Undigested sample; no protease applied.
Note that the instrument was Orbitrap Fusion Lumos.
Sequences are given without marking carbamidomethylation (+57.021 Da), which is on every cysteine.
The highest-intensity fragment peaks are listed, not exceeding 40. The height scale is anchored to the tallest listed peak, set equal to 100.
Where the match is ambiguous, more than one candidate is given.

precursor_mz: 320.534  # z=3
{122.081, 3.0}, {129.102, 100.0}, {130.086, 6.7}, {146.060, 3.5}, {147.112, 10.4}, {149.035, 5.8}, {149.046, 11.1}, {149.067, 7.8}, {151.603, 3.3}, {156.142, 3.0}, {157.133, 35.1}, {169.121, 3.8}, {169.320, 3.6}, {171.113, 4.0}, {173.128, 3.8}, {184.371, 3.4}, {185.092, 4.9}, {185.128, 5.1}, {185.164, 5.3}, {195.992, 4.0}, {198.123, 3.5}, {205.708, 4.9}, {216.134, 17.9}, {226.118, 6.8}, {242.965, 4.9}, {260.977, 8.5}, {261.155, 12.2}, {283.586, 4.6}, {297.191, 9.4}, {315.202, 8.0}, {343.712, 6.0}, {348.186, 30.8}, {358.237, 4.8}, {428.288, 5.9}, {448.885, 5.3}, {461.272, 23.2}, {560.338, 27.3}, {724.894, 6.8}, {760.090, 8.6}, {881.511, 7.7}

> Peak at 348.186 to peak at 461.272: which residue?
The spacing of 113.086 matches leucine or isoleucine (L/I), whose residue mass is 113.084.

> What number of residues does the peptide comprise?
Residues: 9.

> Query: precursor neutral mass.
958.580 Da, which is the difference m/z − 1.00728 multiplied by 3.

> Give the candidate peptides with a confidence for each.
ALSKVISNK [0.99]

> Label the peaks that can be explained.
ion	m/z
y1-H2O	129.102
y1-NH3	130.086
y1	147.112
a2	157.133
b2	185.128
y2	261.155
int. SKV-H2O	297.191
int. SKV	315.202
y3	348.186
int. LSKV	428.288
y4	461.272
y5	560.338

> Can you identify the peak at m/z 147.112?
m/z 147.112 is labelled y1, which refers to the last residue (K), charge 1+.

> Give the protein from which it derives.
Phosphatidylinositol-3,5-bisphosphate 3-phosphatase MTMR4 (MTMR4, Q9NYA4), residues 763 to 771.

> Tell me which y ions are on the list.
y1, y2, y3, y4 and y5.

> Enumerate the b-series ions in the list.
b2.